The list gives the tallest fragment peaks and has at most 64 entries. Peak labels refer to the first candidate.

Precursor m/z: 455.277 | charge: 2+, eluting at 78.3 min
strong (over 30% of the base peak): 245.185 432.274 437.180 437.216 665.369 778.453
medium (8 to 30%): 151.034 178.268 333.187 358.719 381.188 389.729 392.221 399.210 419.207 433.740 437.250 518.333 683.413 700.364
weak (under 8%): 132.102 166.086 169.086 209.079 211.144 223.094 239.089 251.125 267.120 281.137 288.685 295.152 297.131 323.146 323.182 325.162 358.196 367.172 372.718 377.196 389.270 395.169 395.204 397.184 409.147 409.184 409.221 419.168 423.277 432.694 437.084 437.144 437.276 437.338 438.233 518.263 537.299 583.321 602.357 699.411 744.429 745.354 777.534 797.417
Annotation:
132.102,y1
211.144,b2
245.185,y2
392.221,y3
423.277,precursor-CH4SO++
518.333,b5
602.357,y5
665.369,b6
699.411,y6
778.453,b7
Possible peptides:
- LPPPLM(ox)LL (tentative)
- LPPPIM(ox)LI (tentative)
Measured neutral mass: 908.539 Da

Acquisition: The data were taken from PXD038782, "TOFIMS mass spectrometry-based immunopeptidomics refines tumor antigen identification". The sample under study is from Homo sapiens. Experimental condition: extract: HLA ligand immunoaffinity purification; method: Orbitrap Fusion Lumos DDA. The workflow contained no protease digestion step. Fragmentation = CID.